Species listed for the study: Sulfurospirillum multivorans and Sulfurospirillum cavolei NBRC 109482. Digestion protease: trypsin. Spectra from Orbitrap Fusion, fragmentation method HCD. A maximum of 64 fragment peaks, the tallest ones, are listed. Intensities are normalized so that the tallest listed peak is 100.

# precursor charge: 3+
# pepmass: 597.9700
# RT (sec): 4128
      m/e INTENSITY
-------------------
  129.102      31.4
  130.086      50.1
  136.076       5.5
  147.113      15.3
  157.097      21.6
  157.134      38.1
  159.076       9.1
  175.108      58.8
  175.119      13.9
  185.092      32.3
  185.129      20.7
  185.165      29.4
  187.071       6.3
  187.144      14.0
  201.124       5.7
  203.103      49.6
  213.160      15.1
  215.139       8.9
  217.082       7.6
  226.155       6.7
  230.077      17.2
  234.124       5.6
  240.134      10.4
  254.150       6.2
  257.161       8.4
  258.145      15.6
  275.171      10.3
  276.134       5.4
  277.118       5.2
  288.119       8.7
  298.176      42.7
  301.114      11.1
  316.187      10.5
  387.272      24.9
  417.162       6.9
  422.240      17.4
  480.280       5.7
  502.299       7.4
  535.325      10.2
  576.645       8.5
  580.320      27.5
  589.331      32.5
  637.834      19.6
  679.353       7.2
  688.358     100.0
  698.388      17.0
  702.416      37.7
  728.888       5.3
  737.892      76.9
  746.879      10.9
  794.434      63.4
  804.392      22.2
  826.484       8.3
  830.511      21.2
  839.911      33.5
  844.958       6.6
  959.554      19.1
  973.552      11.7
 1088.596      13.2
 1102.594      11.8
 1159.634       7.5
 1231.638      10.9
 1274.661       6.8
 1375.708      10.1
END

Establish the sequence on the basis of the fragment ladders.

Charge 3+ and m/z 597.9700 put the neutral mass of the precursor at 1790.888 Da.

y ladder from the C-terminus, baseline water + proton = 19.018:
y1 147.113: +128.095 = K
y2 275.171: +128.058 = Q
y3 422.240: +147.069 = F
y4 535.325: +113.085 = L/I
y5 698.388: +163.063 = Y
y6 826.484: +128.096 = K
y7 973.552: +147.068 = F
y8 1102.594: +129.042 = E
y9 1231.638: +129.044 = E
Interval from the last y ion to the full peptide (MH+): 560.26 = an open gap

Result: <560.26>EEFKYLFQK, incomplete where a mass is shown. L stands for leucine or isoleucine, which have the same mass.

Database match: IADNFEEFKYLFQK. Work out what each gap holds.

560.26 = IADNF (calculated 560.259)
Calculated mass 1790.888 Da; observed 1790.888 Da.

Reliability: 99%
Matched peaks: y1 = 147.11 | y2 = 275.17 | y3 = 422.24 | y4 = 535.33 | y5 = 698.39 | y6 = 826.48 | y7 = 973.55 | y8 = 1102.59 | y9 = 1231.64 | y11^2+ = 746.88 | y12^2+ = 804.39 | y13^2+ = 839.91 | b2 = 185.13 | y1-H2O = 129.10 | y1-NH3 = 130.09 | y2-H2O = 257.16 | y2-NH3 = 258.15 | a2 = 157.13 | int. ADN = 301.11 | immonium Y = 136.08
Further peaks fit a co-eluting peptide: TTLVTDAEEKLSDVLR, 3+, precursor 597.32. Ions: y1 = 175.12 | b2 = 203.10 | b3 = 316.19 | y3 = 387.27 | y4 = 502.30 | y5 = 589.33 | y6 = 702.42 | y7 = 830.51 | y8 = 959.55 | y9 = 1088.60 | y10 = 1159.63 | y11 = 1274.66 | y12 = 1375.71